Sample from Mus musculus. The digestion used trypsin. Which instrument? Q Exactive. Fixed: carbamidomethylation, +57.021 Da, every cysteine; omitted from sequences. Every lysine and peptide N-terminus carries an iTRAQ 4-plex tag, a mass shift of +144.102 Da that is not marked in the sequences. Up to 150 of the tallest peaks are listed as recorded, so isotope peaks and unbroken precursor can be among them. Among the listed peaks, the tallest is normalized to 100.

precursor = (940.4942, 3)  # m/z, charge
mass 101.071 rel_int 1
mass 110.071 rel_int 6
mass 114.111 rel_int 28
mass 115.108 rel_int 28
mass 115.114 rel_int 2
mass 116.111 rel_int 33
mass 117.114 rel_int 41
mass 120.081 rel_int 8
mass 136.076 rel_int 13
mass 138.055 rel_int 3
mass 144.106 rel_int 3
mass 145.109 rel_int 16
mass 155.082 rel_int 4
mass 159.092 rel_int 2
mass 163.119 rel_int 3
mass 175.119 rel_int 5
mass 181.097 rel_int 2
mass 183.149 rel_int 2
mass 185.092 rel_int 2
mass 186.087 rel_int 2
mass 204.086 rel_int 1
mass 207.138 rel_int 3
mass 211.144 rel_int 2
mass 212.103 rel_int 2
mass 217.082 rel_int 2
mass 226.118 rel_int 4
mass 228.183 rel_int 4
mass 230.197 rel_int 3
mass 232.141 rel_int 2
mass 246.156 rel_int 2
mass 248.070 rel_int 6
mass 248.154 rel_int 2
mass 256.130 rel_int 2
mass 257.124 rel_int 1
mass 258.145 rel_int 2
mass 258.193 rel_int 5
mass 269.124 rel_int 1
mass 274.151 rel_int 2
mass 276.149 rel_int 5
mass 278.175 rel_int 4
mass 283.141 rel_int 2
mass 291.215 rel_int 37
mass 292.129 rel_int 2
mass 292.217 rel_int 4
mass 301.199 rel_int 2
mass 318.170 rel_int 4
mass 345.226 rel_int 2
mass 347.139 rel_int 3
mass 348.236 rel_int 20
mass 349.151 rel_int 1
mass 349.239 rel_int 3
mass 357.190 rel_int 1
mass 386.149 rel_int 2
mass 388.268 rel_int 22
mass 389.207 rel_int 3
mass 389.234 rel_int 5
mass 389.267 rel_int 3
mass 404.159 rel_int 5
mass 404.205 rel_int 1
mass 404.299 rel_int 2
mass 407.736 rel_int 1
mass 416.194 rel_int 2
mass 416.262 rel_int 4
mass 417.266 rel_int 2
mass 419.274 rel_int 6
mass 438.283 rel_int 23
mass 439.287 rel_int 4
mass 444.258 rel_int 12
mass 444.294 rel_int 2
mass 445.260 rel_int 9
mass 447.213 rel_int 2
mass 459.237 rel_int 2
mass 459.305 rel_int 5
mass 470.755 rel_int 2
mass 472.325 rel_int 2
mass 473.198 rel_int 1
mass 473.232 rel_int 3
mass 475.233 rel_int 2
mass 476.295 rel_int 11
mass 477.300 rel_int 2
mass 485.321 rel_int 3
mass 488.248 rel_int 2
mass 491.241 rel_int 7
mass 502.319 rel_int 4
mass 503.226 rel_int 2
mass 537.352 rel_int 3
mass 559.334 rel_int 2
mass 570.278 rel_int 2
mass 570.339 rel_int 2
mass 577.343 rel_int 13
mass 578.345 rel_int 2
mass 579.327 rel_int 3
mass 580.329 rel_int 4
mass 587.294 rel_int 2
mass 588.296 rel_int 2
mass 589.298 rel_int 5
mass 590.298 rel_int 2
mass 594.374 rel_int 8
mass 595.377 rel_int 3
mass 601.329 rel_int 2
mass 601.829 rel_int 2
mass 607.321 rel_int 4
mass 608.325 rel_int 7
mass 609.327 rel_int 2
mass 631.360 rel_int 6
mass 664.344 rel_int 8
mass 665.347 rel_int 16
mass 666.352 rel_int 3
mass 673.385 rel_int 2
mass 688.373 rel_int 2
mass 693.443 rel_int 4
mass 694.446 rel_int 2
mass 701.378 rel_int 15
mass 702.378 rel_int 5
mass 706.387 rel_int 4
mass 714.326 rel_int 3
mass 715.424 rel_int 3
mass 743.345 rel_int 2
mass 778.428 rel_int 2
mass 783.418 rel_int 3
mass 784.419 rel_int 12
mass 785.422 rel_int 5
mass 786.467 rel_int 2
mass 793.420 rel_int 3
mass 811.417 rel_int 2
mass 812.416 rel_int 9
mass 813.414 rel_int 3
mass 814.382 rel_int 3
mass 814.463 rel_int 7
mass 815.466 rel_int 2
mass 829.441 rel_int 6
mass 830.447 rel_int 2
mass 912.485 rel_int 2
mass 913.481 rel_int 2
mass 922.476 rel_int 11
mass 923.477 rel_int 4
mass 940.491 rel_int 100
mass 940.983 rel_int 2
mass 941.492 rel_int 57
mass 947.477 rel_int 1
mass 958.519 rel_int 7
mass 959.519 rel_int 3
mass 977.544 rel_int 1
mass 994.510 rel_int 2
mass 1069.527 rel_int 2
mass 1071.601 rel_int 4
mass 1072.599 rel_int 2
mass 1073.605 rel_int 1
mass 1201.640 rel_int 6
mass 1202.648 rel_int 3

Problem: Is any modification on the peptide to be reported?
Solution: No modifications to list.

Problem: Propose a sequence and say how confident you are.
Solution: VCSPIISGLYQGAGAPGAGGFGAQAPK (99%)

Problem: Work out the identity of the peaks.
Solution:
mz,ion
117.114,reporter
291.215,y1
116.111,reporter
114.111,reporter
115.108,reporter
388.268,y2
145.109,intact tag
701.378,b5
136.076,imm(Y)
120.081,imm(F)
958.519,b8
491.241,b3
814.463,b6
1201.640,y12
459.305,y3
702.378,b5 13C
1071.601,b9
226.118,internal-GAP
292.217,y1 13C
793.420,y17++
715.424,y6
1202.648,y12 13C
959.519,b8 13C
473.232,b3-H2O
258.145,internal-ISG
815.466,b6 13C
570.339,y4-NH3
588.296,b4
673.385,a5
570.278,b4-H2O
601.329,y12++
115.114,reporter
601.829,y12++ 13C
994.510,y21-H2O++
1072.599,b9 13C
186.087,internal-GAG
283.141,internal-GAPG
786.467,a6
349.151,internal-YQG
257.124,internal-QGA
101.071,imm(Q)
404.205,b2
1073.605,b9 13C2

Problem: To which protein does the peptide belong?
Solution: Heat shock 70 kDa protein 1A (Hspa1a, Q61696), residues 602 to 628 (not unique: other genes encoding it, 2).

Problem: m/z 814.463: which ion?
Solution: m/z 814.463 is identified as b6, representing the first 6 residues (VCSPII), charge 1+.